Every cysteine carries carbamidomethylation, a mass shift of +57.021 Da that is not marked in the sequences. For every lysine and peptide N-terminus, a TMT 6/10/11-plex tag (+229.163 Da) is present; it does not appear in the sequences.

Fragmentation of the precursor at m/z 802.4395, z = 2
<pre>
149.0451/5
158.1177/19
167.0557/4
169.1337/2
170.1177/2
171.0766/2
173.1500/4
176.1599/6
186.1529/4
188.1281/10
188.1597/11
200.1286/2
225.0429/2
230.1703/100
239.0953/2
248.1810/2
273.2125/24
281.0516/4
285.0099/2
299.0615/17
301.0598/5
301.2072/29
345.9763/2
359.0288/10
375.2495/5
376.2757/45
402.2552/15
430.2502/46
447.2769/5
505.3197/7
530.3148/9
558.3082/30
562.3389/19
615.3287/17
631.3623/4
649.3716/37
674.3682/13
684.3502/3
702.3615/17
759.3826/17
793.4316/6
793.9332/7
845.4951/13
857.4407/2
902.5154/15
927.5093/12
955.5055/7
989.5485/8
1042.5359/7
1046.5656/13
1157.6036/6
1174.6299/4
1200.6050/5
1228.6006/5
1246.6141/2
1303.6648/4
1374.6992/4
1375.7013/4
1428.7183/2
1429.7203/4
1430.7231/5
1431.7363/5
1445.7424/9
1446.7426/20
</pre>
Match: AEQGSGPVSGEK
Match confidence: 0.99
Modifications: only the fixed ones; Elemental formula: C62[13C]8H116N16[15N]2O24; Theoretical neutral mass: 1602.8619 Da; Error: +1.6 ppm; Bond coverage: 10 of 11; Source protein: Collagen alpha-3(VI) chain (Col6a3, E9PWQ3); Residues: 1014-1025; Stretches of unproven order: P7-V8
Ions assigned: 230.17 -> tag ion; 430.25 -> b2; 376.28 -> y1; 649.37 -> y4; 558.31 -> b3; 301.21 -> b1; 273.21 -> a1; 562.34 -> y3; 615.33 -> b4; 702.36 -> b5; 759.38 -> b6; 902.52 -> y7; 402.26 -> a2; 1046.57 -> y9; 674.37 -> a5; 845.50 -> y6; 927.51 -> a8; 530.31 -> a3; 989.55 -> y8; 793.93 -> prec-H2O++ M+1; 505.32 -> y2; 955.51 -> b8; 1042.54 -> b9; 793.43 -> prec-H2O++; 1157.60 -> y10-NH3; 1200.61 -> a11; 1228.60 -> b11; 1303.66 -> y11; 1174.63 -> y10; 631.36 -> y4-H2O; 684.35 -> b5-H2O

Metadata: The sample derives from Mus musculus. Protease used: trypsin. Spectra from Q Exactive, fragmentation method HCD.